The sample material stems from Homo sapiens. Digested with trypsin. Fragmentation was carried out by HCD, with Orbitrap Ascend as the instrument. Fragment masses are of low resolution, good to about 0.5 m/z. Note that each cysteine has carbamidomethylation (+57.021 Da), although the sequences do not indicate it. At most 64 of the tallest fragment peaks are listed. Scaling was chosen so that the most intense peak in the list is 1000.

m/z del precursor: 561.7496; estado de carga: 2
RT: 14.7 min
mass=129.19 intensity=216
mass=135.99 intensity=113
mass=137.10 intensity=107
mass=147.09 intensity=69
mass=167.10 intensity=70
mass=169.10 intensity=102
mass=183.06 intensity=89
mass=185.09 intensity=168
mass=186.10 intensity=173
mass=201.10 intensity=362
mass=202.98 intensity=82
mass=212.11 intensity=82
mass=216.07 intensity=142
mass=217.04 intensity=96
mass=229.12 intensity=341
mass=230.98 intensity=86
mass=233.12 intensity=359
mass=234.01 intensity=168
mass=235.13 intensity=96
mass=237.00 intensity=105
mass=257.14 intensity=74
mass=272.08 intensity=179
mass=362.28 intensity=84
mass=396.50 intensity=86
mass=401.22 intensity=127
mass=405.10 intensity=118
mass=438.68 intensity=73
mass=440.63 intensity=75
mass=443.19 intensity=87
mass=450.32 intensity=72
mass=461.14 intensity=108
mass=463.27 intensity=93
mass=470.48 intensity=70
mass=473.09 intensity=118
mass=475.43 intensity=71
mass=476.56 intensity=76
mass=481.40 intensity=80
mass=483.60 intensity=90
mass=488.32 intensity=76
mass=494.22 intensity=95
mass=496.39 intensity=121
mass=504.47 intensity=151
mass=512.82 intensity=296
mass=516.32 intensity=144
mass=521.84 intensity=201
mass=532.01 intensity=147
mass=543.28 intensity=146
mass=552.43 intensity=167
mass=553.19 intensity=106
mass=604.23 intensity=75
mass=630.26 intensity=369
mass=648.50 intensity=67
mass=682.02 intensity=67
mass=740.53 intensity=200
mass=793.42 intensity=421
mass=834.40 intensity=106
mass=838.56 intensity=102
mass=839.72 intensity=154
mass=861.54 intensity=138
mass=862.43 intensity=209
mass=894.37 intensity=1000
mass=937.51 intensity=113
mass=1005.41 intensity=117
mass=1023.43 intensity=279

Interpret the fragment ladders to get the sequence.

Neutral mass 1121.485 Da (precursor m/z 561.7496, 2+).

y ladder as read from the C-terminus, with water plus a proton (19.018) as the base:
y? 185.09: +166.07 = residues left unassigned
y? 272.08: +86.99 = S
y? 401.22: +129.14 = E
y? 516.32: +115.10 = D
y? 630.26: +113.94 = N
y? 793.42: +163.16 = Y
y? 894.37: +100.95 = T
y? 1023.43: +129.06 = E
Remainder from the last y ion to MH+: 99.06 = V

Partial sequence: VETYNDES[gap 166.07].

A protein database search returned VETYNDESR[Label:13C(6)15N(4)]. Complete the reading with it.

166.07 = R[Label:13C(6)15N(4)] (calculated 166.109)
The whole peptide comes to 1121.486 Da, against 1121.485 measured.

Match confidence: secure
Assignments: 135.99 = immonium Y; 167.10 = y1-H2O; 185.09 = y1; 201.10 = a2; 229.12 = b2; 272.08 = y2; 401.22 = y3; 438.68 = y7-H2O^2; 516.32 = y4; 630.26 = y5; 793.42 = y6; 834.40 = b7-NH3; 894.37 = y7; 1005.41 = y8-H2O; 1023.43 = y8